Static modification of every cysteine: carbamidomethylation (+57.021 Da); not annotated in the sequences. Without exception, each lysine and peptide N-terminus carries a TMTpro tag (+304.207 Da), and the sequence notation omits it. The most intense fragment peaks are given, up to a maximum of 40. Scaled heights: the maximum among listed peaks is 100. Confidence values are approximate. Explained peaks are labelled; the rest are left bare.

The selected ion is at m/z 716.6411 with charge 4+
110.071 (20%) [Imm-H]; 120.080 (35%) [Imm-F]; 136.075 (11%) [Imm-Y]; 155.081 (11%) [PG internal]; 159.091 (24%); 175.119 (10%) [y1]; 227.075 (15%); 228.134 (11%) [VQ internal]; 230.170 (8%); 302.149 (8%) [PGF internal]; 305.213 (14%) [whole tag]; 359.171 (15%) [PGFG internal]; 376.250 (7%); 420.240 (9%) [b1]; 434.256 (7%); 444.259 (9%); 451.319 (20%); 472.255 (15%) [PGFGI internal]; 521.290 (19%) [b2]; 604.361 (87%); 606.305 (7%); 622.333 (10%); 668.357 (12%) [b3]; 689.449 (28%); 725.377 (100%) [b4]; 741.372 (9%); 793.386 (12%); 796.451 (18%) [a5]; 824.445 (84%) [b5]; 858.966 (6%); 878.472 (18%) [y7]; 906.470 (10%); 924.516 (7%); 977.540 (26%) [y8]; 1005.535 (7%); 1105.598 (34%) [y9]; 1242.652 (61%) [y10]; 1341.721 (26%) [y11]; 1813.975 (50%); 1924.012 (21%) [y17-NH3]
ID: DTFGVVQPGFGIVHQVNLEYLAR - 99%
Modified residues: only the fixed ones
Chemical formula: C126[13C]7H204N32[15N]2O36
Calculated mass: 2862.5353 Da
Explained intensity: 64%
Bonds covered: 11 of 22

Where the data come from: The sample was digested using trypsin. The instrument was Orbitrap Exploris 480. Note that fragments of known charge are reported as if singly charged.